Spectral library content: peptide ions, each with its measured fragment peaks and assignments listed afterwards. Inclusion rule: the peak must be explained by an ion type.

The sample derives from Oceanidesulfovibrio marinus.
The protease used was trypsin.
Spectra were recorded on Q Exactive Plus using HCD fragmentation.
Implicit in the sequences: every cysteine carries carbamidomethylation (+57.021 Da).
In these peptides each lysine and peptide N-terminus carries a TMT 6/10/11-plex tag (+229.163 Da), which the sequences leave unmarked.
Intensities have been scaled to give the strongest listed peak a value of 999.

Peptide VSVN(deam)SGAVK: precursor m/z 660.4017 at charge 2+
630.365: 999 <b4+>;
690.433: 966 <y5+>;
230.170: 868 <intact tag>;
329.238: 573 <b1+>;
376.275: 480 <y1+>;
416.270: 293 <b2+>;
805.461: 283 <y6+>;
991.559: 278 <y8+>;
301.243: 270 <a1+>;
515.338: 224 <b3+>;
651.397: 181 <precursor-H2O++>;
944.523: 139 <b8+>;
475.344: 121 <y2+>;
487.344: 101 <a3+>;
904.530: 93 <y7+>;
603.405: 68 <y4+>;
845.458: 66 <b7+>;
497.329: 64 <b3-H2O+>;
717.396: 58 <b5+>;
602.371: 50 <a4+>
Posterior probability: 99%

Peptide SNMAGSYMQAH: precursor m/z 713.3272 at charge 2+
156.077: 999 <y1+>;
110.071: 341 <imm(H)>;
227.114: 330 <y2+>;
940.439: 193 <b7+>;
136.076: 189 <imm(Y)>;
1199.538: 160 <b9+>;
777.375: 151 <b6+>;
1071.479: 145 <b8+>;
1270.573: 115 <b10+>;
230.170: 110 <intact tag>;
104.053: 95 <imm(M)>;
209.103: 81 <y2-H2O+>;
338.145: 74 <y3-NH3+>;
759.365: 73 <b6-H2O+>;
633.321: 72 <b4+>;
101.071: 55 <imm(Q)>;
562.285: 54 <b3+>;
690.342: 52 <b5+>;
704.814: 50 <precursor-NH3++>;
912.443: 44 <a7+>;
260.106: 43 <internal-MQ>;
355.172: 41 <y3+>;
486.213: 37 <y4+>;
1171.543: 36 <a9+>;
337.161: 36 <y3-H2O+>;
922.430: 34 <b7-H2O+>;
317.202: 27 <b1+>;
431.244: 27 <b2+>;
749.384: 22 <a6+>;
1043.481: 21 <a8+>;
1242.587: 19 <a10+>;
534.292: 19 <a3+>;
704.319: 16 <precursor-H2O++>
Posterior probability: 99%

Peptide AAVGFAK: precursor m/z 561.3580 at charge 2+
230.170: 999 <intact tag>;
376.275: 609 <y1+>;
301.207: 259 <b1+>;
120.081: 137 <imm(F)>;
372.243: 125 <b2+>;
447.313: 119 <y2+>;
430.287: 111 <y2-NH3+>;
821.509: 104 <y6+>;
651.402: 99 <y4+>;
471.312: 88 <b3+>;
273.212: 82 <a1+>;
750.472: 70 <y5+>;
576.373: 67 <y3-H2O+>
Posterior probability: 95%